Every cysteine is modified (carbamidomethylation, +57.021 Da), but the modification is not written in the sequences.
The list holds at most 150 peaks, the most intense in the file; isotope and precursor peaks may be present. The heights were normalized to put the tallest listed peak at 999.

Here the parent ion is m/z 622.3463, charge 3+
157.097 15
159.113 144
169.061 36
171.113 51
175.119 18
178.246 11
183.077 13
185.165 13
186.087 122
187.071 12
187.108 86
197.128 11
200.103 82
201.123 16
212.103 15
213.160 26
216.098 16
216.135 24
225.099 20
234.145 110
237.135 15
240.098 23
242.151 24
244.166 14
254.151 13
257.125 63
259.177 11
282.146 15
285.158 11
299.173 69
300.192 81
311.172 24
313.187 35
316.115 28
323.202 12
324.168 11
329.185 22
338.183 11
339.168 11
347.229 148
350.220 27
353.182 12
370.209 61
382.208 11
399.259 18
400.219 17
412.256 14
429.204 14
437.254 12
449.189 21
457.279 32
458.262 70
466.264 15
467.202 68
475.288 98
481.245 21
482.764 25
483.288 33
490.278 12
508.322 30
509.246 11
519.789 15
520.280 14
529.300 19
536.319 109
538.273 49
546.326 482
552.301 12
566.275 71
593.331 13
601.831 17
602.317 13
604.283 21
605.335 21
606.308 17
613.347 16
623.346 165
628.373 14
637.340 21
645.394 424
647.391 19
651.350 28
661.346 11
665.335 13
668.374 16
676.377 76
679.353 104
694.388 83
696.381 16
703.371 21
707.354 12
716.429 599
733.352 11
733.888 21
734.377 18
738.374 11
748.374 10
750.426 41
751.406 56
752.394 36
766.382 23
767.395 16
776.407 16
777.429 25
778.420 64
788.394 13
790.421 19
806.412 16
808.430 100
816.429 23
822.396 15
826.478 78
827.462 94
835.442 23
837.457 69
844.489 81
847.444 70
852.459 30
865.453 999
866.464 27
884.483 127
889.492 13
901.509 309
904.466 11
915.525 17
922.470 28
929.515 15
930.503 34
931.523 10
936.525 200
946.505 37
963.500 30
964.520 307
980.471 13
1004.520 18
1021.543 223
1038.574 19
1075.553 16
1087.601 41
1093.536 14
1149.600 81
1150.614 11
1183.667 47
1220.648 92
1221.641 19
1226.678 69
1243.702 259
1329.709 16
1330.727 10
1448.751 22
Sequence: SVLVHSAGGGVGQAVAQLSK (99%)
Elemental formula: C80H137N25O26
Theoretical neutral mass: 1864.0167 Da
Intensity explained: 74%
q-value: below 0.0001
Annotated peaks:
int. GV: 157.097
a2: 159.113
int. AV: 171.113
int. VL-CO: 185.165
int. GQ: 186.087
b2: 187.108
int. QA: 200.103
int. LS: 201.123
int. VL: 213.160
int. SAG: 216.098
y2-H2O: 216.135
int. HS: 225.099
y2: 234.145
int. VH: 237.135
int. QL: 242.151
int. GQA: 257.125
int. VGQ: 285.158
int. QAV: 299.173
b3: 300.192
int. AQL: 313.187
y6++: 323.202
int. VHS: 324.168
y3: 347.229
int. LVH: 350.220
int. QAVA: 370.209
b4: 399.259
int. AQLS: 400.219
int. VAQL: 412.256
int. LVHS: 437.254
y4-H2O: 457.279
y4-NH3: 458.262
y4: 475.288
b11++: 482.764
a5: 508.322
y11++: 529.300
b5: 536.319
y5: 546.326
b6-H2O: 605.335
y6: 645.394
b15-H2O++: 651.350
b7-H2O: 676.377
b7: 694.388
y7: 716.429
y16++: 733.888
b8: 751.406
b9-H2O: 790.421
b9: 808.430
y8-H2O: 826.478
y8-NH3: 827.462
a10: 837.457
y8: 844.489
b10-H2O: 847.444
b10: 865.453
y9-NH3: 884.483
y19++: 889.492
y9: 901.509
a11: 936.525
b11-H2O: 946.505
b11: 964.520
b12: 1021.543
b13: 1149.600
b14: 1220.648
b14 M+1: 1221.641
y15: 1329.709
y16-H2O: 1448.751

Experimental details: The study traces how sperm conjugation evolved across arthropods and uses comparative proteomics of spermatostyles (sperm conjugate structures) from true bugs to test for molecular convergence with beetles. Spermatostyles pooled from several males were prepared in two replicate samples per species, each split into four gel slices. The sample: organism: Cuerna striata; material: spermatostyles (pooled from several males); extract: SDS-PAGE gel slice, in-gel tryptic digest; fraction: gel slice 2. Proteins were subjected to digestion with trypsin. Instrument | Orbitrap Fusion Lumos.